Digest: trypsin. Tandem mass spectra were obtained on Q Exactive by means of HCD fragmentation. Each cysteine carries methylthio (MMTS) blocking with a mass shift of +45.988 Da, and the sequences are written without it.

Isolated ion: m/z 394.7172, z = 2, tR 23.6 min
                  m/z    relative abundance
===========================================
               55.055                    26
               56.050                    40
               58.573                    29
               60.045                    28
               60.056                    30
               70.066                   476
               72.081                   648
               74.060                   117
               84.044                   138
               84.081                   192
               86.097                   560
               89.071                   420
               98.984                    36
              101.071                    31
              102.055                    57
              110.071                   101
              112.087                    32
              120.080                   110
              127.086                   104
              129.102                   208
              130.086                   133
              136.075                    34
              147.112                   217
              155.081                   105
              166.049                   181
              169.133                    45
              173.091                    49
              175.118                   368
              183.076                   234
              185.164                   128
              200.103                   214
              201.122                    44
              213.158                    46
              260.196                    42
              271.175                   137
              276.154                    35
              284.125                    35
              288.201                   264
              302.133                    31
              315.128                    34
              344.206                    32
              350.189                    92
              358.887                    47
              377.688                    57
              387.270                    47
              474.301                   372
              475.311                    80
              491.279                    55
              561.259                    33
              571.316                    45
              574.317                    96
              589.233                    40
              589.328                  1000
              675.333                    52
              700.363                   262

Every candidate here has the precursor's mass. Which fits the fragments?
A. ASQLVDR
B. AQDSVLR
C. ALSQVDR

B, peptide AQDSVLR. b and y ions matched to peaks: 1 for A, 7 for B and 1 for C.

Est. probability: 99%
Interpreted peaks: 175.118 -> y1+ +R, 288.201 -> y2+ +L, 387.270 -> y3+ +V, 474.301 -> y4+ +S, 589.328 -> y5+ +D, 200.103 -> b2+ +AQ, 315.128 -> b3+ +D, 271.175 -> y2-NH3+, 571.316 -> y5-H2O+, 700.363 -> y6-NH3+, 350.189 -> y6-H2O++, 183.076 -> b2-NH3+, 185.164 -> VL-CO internal, 213.158 -> VL internal, 284.125 -> DSV-H2O internal, 302.133 -> DSV internal, 60.045 -> immonium S, 72.081 -> immonium V, 84.044 -> immonium Q-NH3, 86.097 -> immonium L/I, 101.071 -> immonium Q, 112.087 -> immonium R-NH3